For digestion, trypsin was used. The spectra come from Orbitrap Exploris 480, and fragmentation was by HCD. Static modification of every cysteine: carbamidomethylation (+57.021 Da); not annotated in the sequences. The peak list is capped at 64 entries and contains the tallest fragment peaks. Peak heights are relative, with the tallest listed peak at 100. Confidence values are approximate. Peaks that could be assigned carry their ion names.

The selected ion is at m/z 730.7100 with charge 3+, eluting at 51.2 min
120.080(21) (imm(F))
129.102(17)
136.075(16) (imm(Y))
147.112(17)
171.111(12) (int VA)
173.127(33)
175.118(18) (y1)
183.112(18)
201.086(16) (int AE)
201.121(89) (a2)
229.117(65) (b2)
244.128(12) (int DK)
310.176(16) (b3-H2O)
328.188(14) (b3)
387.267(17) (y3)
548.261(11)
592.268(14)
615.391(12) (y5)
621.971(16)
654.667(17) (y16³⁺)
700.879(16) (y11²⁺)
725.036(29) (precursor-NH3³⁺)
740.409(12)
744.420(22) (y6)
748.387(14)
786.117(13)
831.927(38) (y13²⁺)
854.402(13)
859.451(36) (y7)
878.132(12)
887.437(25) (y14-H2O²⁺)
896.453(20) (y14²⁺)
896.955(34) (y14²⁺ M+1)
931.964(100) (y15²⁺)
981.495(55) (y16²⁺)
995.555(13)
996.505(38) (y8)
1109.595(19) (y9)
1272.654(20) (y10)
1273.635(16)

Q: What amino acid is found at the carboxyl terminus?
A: Arginine (R).

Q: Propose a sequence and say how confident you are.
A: EVVAEFDKYLHDELDLVR
Estimated confidence: confident, 99%
Not ruled out: none in contention